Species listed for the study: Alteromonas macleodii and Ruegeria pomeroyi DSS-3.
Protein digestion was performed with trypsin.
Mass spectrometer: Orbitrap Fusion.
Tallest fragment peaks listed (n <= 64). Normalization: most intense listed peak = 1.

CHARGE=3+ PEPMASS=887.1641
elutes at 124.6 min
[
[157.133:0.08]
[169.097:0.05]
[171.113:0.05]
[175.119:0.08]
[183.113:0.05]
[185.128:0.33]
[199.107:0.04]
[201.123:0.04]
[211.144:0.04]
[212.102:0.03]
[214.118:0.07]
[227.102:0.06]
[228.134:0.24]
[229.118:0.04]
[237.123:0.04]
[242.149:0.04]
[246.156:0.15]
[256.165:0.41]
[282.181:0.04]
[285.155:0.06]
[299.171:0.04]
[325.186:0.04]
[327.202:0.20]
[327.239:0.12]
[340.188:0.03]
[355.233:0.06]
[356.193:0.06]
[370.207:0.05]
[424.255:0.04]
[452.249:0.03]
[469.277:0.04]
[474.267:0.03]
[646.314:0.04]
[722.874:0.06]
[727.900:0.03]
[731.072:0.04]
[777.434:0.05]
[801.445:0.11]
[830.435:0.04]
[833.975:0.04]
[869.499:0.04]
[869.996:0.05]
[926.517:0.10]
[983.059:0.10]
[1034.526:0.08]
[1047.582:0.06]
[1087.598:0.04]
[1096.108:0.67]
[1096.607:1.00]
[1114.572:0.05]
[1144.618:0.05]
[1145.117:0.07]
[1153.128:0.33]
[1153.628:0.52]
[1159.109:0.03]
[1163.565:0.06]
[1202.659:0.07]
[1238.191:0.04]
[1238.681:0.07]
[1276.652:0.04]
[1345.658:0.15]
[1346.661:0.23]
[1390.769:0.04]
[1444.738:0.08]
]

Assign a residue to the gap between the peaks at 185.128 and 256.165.
The spacing of 71.037 matches alanine (A), whose residue mass is 71.037.

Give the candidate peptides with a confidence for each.
IAAVNPELNAIVALRPTDELLAEAR
ID confidence: 0.99
Runners-up: -

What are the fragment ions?
157.133	a2
171.113	internal AV
175.119	y1
185.128	b2
199.107	internal PT
212.102	internal NP
214.118	internal VN
227.102	internal PE
228.134	internal LN
242.149	internal AAV
246.156	y2
256.165	b3
285.155	internal AVN
299.171	internal LNA
327.239	a4
340.188	internal PEL
355.233	b4
356.193	internal AAVN
452.249	b5-NH3
469.277	b5
727.900	y13 2+
777.434	y14 2+
801.445	y7
833.975	y15 2+
869.499	y16 2+
869.996	y16 2+ 13C
926.517	y17 2+
983.059	y18 2+
1047.582	y19 2+
1087.598	y20-NH3 2+
1096.108	y20 2+
1096.607	y20 2+ 13C
1114.572	y10
1144.618	y21-NH3 2+
1145.117	y21-NH3 2+ 13C
1153.128	y21 2+
1153.628	y21 2+ 13C
1202.659	y22 2+
1238.191	y23 2+

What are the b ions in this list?
b2, b3, b4 and b5.

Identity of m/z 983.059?
The ion y18 2+ accounts for m/z 983.059: the last 18 residues (LNAIVALRPTDELLAEAR), charge 2+.